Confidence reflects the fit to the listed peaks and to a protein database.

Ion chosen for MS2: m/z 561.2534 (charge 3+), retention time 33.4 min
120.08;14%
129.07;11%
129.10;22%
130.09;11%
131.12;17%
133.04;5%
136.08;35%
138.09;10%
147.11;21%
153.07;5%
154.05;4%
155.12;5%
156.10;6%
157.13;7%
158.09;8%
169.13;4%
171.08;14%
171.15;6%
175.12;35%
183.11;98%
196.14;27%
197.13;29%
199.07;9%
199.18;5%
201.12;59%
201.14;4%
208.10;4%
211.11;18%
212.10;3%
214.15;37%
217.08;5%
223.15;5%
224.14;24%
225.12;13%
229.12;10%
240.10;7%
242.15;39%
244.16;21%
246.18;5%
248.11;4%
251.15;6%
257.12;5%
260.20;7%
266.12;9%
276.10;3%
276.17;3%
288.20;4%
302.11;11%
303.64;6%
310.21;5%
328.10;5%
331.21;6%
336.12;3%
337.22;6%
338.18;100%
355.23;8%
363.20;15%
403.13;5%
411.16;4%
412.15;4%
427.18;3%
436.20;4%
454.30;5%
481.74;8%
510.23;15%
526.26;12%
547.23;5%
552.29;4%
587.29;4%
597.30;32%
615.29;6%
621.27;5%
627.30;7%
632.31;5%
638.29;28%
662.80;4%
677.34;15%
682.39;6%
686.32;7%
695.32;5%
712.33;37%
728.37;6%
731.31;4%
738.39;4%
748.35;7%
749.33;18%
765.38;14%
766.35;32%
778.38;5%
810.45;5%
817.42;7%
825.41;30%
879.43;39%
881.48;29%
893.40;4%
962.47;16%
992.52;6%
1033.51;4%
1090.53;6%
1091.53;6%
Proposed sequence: EVESM[+15.9949]GAHLN[+0.9840]AYSTR (secure, 99%)
Modified residues: oxidation on M5 and deamidation on N10 | Precursor error: -1.8 ppm | Explained intensity: 27% | Cleavages seen: 12 of 14 | Source protein: Cytochrome b-c1 complex subunit 1, mitochondrial (UQCRC1, P31930) | Protein positions: 112-126 | Neutral mass: 1680.738 Da | Residues the ladder does not order: E1-V2, S4-M5
Fragment ions: a2 at 201.12 | y6 at 712.33 | y1 at 175.12 | Y immonium at 136.08 | y5 at 597.30 | y7 at 825.41 | b2-H2O at 211.11 | y8 at 962.47 | y3 at 363.20 | y4 at 526.26 | b2 at 229.12 | internal-GAH at 266.12 | y1-NH3 at 158.09 | y8++ at 481.74 | y10 isotope at 1091.53 | y10 at 1090.53 | y9 at 1033.51 | y12++ at 662.80 | y2 at 276.17 | internal-M[+15.9949]GA at 276.10 | b4-H2O at 427.18

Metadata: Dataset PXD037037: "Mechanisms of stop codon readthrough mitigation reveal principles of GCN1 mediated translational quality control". Species in the dataset: Caenorhabditis elegans and Homo sapiens. Proteins were proteolysed with trypsin. Measured on Q Exactive HF (HCD).